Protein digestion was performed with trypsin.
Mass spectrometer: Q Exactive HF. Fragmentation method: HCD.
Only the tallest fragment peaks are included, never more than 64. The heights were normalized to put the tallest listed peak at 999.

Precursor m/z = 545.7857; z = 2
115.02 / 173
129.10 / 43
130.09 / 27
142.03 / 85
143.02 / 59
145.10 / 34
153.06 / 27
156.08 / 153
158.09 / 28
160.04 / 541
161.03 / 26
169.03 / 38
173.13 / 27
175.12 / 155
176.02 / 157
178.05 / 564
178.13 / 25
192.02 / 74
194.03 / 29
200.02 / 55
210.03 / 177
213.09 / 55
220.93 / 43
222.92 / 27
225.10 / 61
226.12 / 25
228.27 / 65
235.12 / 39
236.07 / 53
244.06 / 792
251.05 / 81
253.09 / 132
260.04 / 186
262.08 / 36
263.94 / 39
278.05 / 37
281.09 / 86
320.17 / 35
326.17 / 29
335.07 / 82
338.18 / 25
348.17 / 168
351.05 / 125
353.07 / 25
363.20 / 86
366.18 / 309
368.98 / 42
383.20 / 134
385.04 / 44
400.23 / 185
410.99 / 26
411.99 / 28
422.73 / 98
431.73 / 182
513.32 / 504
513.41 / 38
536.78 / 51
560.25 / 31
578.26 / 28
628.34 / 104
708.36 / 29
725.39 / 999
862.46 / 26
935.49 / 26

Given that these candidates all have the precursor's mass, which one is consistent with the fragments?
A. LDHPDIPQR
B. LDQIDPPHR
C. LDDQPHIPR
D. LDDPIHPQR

A, sequence LDHPDIPQR. Matched b and y fragment ions: 10 for A, 3 for B, 3 for C and 4 for D.

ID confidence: 99%
Explained peaks:
175.12,y1
400.23,y3
513.32,y4
628.34,y5
725.39,y6
363.20,y6²⁺
862.46,y7
431.73,y7²⁺
366.18,b3
578.26,b5
158.09,y1-NH3
383.20,y3-NH3
708.36,y6-NH3
422.73,y7-H2O²⁺
348.17,b3-H2O
560.25,b5-H2O
338.18,a3
536.78,parent-H2O²⁺
213.09,internal PD
225.10,internal DH-CO
226.12,internal PQ
235.12,internal HP
253.09,internal DH
326.17,internal PDI